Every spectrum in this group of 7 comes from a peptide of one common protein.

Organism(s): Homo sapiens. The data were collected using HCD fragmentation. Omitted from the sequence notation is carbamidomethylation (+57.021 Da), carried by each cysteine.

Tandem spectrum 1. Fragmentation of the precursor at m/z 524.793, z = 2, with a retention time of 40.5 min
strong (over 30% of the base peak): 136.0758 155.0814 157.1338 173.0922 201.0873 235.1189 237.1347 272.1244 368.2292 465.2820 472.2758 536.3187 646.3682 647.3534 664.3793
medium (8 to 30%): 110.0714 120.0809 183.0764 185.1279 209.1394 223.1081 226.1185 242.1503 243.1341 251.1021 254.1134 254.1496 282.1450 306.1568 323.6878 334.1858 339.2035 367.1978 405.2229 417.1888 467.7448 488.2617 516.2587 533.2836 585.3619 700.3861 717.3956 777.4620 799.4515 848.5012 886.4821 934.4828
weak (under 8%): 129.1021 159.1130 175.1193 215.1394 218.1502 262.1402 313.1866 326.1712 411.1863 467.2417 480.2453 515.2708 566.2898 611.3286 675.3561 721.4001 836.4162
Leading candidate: EAALQAPHVL
Match confidence: confident
Other possibilities: nothing close
Peak identities: y4 465.2820, internal-PH 235.1189, y3 368.2292, y6-NH3 647.3534, y5 536.3187, a2 173.0922, y6 664.3793, b2 201.0873, internal-HV 237.1347, b3 272.1244, internal-AL-CO 157.1338, internal-PHV 334.1858, y8 848.5012, b2-H2O 183.0764, b4-H2O 367.1978, y7 777.4620, internal-APHV 405.2229, immonium H 110.0714, internal-LQ 242.1503, b3-H2O 254.1134, internal-HV-CO 209.1394, internal-APH 306.1568, internal-AL 185.1279, internal-ALQ 313.1866, b6-H2O 566.2898

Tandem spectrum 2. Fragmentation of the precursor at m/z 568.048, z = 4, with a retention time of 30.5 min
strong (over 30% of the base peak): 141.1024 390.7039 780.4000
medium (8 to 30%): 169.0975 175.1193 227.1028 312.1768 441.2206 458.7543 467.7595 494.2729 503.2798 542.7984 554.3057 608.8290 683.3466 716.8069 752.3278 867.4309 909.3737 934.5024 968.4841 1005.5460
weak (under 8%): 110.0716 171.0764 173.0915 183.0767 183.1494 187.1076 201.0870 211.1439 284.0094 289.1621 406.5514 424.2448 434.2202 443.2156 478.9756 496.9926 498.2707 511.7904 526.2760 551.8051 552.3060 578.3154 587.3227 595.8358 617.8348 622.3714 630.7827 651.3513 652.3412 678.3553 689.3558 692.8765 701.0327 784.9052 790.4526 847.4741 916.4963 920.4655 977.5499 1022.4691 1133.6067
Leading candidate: PAPLARPSPAGSAQTSPELEHR
Match confidence: confident
Other possibilities: nothing close
Peak identities: y6 780.4000, y6^2 390.7039, a2 141.1024, b2 169.0975, y4 554.3057, y8 968.4841, y5 683.3466, y7 867.4309, y2 312.1768, y1 175.1193, y3 441.2206, internal-PE 227.1028, b12-H2O^2 542.7984, b13^2 587.3227, b8 790.4526, b13-H2O^2 578.3154, y20^3 701.0327, y7^2 434.2202, internal-PLARPS 622.3714, b14^2 651.3513, b12^2 551.8051, internal-PL-CO 183.1494, b15-H2O^2 692.8765, b17-H2O^2 784.9052, immonium H 110.0716, internal-PL 211.1439

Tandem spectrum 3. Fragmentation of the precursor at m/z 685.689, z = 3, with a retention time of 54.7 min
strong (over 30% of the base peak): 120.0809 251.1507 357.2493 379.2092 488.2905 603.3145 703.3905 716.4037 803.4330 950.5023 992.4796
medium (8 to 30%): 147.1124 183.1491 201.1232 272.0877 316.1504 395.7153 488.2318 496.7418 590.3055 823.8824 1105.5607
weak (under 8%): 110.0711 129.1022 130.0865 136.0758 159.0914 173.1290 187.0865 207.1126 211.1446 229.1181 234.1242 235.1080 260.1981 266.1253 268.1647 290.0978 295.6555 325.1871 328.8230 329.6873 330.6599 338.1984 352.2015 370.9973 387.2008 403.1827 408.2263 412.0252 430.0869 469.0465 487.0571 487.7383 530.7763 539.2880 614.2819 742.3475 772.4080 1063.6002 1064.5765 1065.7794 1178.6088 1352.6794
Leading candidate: IHQPNISSDLFSLDMPLK
Match confidence: confident
Other possibilities: nothing close
Peak identities: y7 803.4330, y3 357.2493, y8 950.5023, b9 992.4796, immonium F 120.0809, b3 379.2092, y6 716.4037, y4 488.2905, b6 703.3905, y5 603.3145, b2 251.1507, b10 1105.5607, b5 590.3055, y1 147.1124, b9^2 496.7418, internal-IS 201.1232, internal-PL-CO 183.1491, b7^2 395.7153, internal-SDL 316.1504, internal-SSD-H2O 272.0877, b9-NH3^2 488.2318, y9 1063.6002, immonium H 110.0711, internal-PNISSD 614.2819, b9-H2O^2 487.7383, b7-NH3^2 387.2008, internal-FS 235.1080, internal-IS-CO 173.1290, y1-H2O 129.1022, internal-SSD 290.0978, internal-FS-CO 207.1126, y12 1352.6794, b5^2 295.6555, internal-PL 211.1446, internal-ISSD 403.1827, y10 1178.6088, internal-HQ 266.1253, b6^2 352.2015, b7-H2O 772.4080, internal-DL 229.1181, y1-NH3 130.0865, y2 260.1981, internal-PNI 325.1871

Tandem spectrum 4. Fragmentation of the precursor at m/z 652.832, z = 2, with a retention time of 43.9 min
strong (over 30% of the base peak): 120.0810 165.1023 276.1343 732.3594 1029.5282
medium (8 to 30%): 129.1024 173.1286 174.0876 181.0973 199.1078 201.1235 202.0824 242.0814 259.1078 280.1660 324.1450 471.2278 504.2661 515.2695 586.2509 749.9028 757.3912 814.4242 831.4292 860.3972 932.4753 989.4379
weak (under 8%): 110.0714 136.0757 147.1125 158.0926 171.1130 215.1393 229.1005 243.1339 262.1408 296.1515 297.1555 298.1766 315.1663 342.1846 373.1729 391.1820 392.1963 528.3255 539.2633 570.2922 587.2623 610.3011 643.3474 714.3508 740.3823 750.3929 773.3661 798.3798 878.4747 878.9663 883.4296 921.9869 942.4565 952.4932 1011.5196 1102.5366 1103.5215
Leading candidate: FQPTVPMLEDK
Match confidence: confident
Other possibilities: nothing close
Peak identities: immonium F 120.0810, y6 732.3594, y9 1029.5282, b2 276.1343, internal-TV-CO 173.1286, b2-NH3 259.1078, y9^2 515.2695, internal-PT-H2O 181.0973, y7 831.4292, internal-PMLED 586.2509, internal-PTV-H2O 280.1660, y1-H2O 129.1024, internal-PMLE 471.2278, y4 504.2661, internal-PT 199.1078, internal-TV 201.1235, y8 932.4753, internal-PM 229.1005, internal-PML 342.1846, y9-H2O 1011.5196, y2 262.1408, y6-H2O 714.3508, internal-PT-CO 171.1130, y1 147.1125, y10-H2O^2 570.2922, y3-H2O 373.1729, internal-PTV 298.1766, y3 391.1820, internal-LE 243.1339, internal-LE-CO 215.1393

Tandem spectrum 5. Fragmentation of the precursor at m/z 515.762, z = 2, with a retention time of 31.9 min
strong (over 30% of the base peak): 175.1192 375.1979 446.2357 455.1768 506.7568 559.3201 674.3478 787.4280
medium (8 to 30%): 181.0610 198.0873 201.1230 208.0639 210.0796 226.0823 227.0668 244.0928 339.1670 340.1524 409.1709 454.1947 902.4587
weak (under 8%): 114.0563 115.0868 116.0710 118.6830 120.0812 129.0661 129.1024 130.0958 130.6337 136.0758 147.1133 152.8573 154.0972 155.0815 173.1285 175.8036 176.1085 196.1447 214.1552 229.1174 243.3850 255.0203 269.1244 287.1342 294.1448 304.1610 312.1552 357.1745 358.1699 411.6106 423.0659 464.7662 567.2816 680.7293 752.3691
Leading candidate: QDLDLAAER
Match confidence: confident
Other possibilities: nothing close
Peak identities: prec-H2O^2 506.7568, y4 446.2357, y5 559.3201, y6 674.3478, y7 787.4280, y3 375.1979, y1 175.1192, b4-NH3 455.1768, b2-H2O 226.0823, y8 902.4587, b2 244.0928, b4-H2O 454.1947, b3-NH3 340.1524, b2-NH3 227.0668, internal-DL-CO 201.1230, b3-H2O 339.1670, y2 304.1610, internal-DL 229.1174, y2-NH3 287.1342, b5-H2O 567.2816, b3 357.1745, y3-NH3 358.1699

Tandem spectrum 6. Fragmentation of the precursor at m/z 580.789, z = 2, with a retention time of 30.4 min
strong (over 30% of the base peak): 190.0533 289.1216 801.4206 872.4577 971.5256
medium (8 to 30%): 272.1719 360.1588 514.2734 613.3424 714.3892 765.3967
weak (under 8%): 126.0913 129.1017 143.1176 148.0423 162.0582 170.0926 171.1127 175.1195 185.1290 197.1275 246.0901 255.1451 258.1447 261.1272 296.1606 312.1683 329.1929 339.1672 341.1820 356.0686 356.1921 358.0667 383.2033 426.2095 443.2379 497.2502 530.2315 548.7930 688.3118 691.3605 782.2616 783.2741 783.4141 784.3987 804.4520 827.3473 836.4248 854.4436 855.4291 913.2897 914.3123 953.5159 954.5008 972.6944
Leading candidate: (+42.01)-M(+15.99)VASTVANGPR
Match confidence: confident
Other possibilities: nothing close
Peak identities: b1 190.0533, y8 801.4206, y9 872.4577, b2 289.1216, y10 971.5256, y5 514.2734, y7 714.3892, b3 360.1588, y2 272.1719, y6 613.3424, y3 329.1929, y4 443.2379, y9-H2O 854.4436, internal-VA-CO 143.1176, a1 162.0582, internal-VA 171.1127, y9-NH3 855.4291, a2 261.1272, internal-VAS 258.1447, y10-H2O 953.5159, y8-H2O 783.4141, y2-NH3 255.1451, y1 175.1195, prec-CH4SO^2 548.7930, y10-NH3 954.5008, y5-NH3 497.2502, y4-NH3 426.2095, y8-NH3 784.3987, y3-NH3 312.1683, b3-CH4SO 296.1606, b5-H2O 530.2315

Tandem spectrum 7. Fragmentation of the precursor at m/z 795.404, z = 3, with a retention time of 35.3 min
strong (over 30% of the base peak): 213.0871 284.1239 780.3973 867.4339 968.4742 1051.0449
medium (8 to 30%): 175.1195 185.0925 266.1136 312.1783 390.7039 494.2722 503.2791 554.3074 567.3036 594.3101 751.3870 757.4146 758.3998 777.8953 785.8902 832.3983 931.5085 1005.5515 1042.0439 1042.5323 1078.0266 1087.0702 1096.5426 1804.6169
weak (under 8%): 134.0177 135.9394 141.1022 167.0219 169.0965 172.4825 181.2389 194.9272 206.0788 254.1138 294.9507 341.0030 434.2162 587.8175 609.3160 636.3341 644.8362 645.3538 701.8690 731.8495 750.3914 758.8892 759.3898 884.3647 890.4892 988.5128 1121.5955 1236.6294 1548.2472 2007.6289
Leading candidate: DPAPLARPSPAGSAQTSPELEHR
Match confidence: confident
Other possibilities: nothing close
Peak identities: y20^2 1051.0449, y6 780.3973, y8 968.4742, y7 867.4339, b3 284.1239, b2 213.0871, y6^2 390.7039, y2 312.1783, a2 185.0925, y20-NH3^2 1042.5323, y1 175.1195, y9 1096.5426, b3-H2O 266.1136, y20-H2O^2 1042.0439, y16^2 832.3983, y4 554.3074, b16-H2O^2 750.3914, b16^2 759.3898, b13^2 609.3160, b14^2 644.8362, y14-NH3^2 731.8495, internal-PA-CO 141.1022, y7^2 434.2162, internal-PA 169.0965

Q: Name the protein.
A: Transmembrane protein 266 (TMEM266, Q2M3C6).

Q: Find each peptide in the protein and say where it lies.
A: MVASTVANGPR (177-187), QDLDLAAER (261-269), EAALQAPHVL (270-279), IHQPNISSDLFSLDMPLK (351-368), DPAPLARPSPAGSAQTSPELEHR (451-473), PAPLARPSPAGSAQTSPELEHR (452-473), FQPTVPMLEDK (496-506).

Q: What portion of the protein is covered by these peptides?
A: That is 82 of 523 residues, so 16%.